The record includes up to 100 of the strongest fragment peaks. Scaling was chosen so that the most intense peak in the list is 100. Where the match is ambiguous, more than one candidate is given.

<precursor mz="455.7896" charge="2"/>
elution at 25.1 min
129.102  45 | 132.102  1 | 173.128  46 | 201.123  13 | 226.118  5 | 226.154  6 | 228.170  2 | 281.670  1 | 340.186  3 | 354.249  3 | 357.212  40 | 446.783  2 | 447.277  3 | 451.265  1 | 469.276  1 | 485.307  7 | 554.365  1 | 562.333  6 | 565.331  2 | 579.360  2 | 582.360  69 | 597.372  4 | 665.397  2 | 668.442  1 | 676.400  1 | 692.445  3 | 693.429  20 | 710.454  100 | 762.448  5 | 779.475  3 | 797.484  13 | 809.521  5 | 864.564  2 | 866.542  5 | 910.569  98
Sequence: TVKPKPQL
Reliability: 99%
Runners-up: none close
Modifications: none
Molecular formula: C42H75N11O11
Precursor mass error: -0.1 ppm
Share of listed intensity explained: 83%
Source protein: E3 ubiquitin-protein ligase RBBP6 (RBBP6, Q7Z6E9)
Position in protein: 1611-1618
Taxon: Homo sapiens
Measured neutral mass: 909.565 Da
Peak annotations:
y(6): 710.454
p: 910.569
y(5): 582.360
a(2): 173.128
y(3): 357.212
y(6)-NH3: 693.429
b(2): 201.123
y(4): 485.307
KP internal: 226.154
b(7)-NH3: 762.448
y(7): 809.521
PQ internal: 226.118
KPK internal: 354.249
b(7): 779.475
y(3)-NH3: 340.186
p-NH3^2+: 447.277
VK internal: 228.170
p-H2O^2+: 446.783
y(5)-NH3: 565.331
b(5): 554.365
PKPQ internal: 451.265
y(1): 132.102

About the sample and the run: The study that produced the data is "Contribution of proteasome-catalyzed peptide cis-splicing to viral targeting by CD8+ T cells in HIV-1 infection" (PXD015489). The biological material was derived from Homo sapiens. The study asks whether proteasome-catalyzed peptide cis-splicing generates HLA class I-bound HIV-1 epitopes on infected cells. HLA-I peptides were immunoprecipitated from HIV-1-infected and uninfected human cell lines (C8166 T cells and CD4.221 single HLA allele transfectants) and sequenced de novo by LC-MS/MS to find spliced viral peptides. Experimental condition: strain: C8166; material: T cell line cells; treatment: HIV-1 IIIB infection; extract: HLA class I-bound peptides (W6/32 immunoprecipitation). No protease was added before measurement. Spectra were acquired on Orbitrap Fusion Lumos.